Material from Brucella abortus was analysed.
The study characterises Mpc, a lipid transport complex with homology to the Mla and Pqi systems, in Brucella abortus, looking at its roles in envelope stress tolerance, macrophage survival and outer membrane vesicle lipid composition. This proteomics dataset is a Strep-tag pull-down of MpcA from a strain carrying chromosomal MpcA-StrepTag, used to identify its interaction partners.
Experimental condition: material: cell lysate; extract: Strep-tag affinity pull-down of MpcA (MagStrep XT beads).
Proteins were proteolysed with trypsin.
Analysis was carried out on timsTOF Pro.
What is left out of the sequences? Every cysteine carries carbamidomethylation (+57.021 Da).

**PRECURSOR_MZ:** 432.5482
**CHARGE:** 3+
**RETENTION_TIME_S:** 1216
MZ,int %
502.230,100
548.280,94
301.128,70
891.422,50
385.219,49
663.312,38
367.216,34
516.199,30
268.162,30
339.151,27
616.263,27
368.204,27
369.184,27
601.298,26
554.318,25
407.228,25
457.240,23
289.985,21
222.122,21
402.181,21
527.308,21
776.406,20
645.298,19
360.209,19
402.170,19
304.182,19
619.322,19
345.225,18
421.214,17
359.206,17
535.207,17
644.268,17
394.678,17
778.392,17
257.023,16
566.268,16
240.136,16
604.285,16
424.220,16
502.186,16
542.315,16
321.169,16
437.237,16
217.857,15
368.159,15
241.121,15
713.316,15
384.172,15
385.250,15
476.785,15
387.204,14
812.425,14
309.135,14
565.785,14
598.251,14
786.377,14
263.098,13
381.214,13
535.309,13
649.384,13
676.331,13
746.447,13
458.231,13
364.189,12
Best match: EKFDLDYHTK (confidence 0.99)
Modified residues: none | Elemental formula: C59H86N14O19 | Calculated monoisotopic mass: 1294.6194 Da | Mass error: +2.6 ppm | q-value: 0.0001 | Protein: Adenylosuccinate lyase (purB, Q57DQ7) | Organism: Brucella abortus
Ions assigned: 240.14 is b2-H2O | 241.12 is b2-NH3 | 367.22 is y3-H2O | 385.22 is y3 | 387.20 is b3-H2O | 402.18 is internal YHT | 502.23 is b4-H2O | 548.28 is y4 | 566.27 is b9-H2O++ | 645.30 is y5-H2O | 663.31 is y5 | 776.41 is y6 | 891.42 is y7